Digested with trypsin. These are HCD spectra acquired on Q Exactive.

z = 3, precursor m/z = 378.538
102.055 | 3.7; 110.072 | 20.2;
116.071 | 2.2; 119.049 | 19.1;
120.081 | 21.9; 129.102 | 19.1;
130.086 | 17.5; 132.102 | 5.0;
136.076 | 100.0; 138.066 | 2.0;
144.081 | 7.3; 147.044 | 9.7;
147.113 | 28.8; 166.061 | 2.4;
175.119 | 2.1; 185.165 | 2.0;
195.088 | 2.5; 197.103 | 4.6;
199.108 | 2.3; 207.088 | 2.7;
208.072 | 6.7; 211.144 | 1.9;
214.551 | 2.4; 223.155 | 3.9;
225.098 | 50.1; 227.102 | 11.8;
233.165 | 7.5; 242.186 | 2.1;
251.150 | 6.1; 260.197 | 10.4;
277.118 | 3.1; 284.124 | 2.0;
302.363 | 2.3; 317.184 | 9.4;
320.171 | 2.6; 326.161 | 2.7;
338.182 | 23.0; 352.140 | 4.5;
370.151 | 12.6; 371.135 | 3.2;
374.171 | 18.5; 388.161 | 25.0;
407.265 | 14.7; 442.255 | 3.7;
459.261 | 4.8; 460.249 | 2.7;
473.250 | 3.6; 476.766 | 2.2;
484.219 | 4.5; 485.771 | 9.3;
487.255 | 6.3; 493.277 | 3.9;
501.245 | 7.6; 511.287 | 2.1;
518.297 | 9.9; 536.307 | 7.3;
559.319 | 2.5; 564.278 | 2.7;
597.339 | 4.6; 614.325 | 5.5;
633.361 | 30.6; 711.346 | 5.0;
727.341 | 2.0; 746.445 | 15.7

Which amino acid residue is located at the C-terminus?
Lysine, symbol K.

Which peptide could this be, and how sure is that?
#1 YSHLPEFIK (0.99)

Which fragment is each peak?
Imm-E 102.06; Imm-H 110.07; Imm-F 120.08; y1-H2O 129.10; y1-NH3 130.09; Imm-Y 136.08; y1 147.11; SH-CO internal 197.10; PE-CO internal 199.11; SH-H2O internal 207.09; LP internal 211.14; HL-CO internal 223.16; SH internal 225.10; PE internal 227.10; y2-H2O 242.19; HL internal 251.15; y2 260.20; EF internal 277.12; y5++ 317.18; SHL-H2O internal 320.17; SHL internal 338.18; b3-H2O 370.15; PEF internal 374.17; b3 388.16; y3 407.27; y7++ 442.26; a4 473.25; y8-H2O++ 476.77; y8++ 485.77; LPEF internal 487.26; b4 501.25; y4-H2O 518.30; y4 536.31; y5 633.36; b6 727.34; y6 746.45

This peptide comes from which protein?
CvpA family protein (I8Y58_001461, A0AAN5KQZ8), residues 151 to 159 (other genes whose proteins hold it: 3).

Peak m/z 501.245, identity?
You are looking at b4 at m/z 501.245, which corresponds to the first 4 residues (YSHL), charge 1+.

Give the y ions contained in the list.
y1, y2, y3, y4, y5, y6, y7 and y8.

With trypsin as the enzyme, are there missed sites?
None present.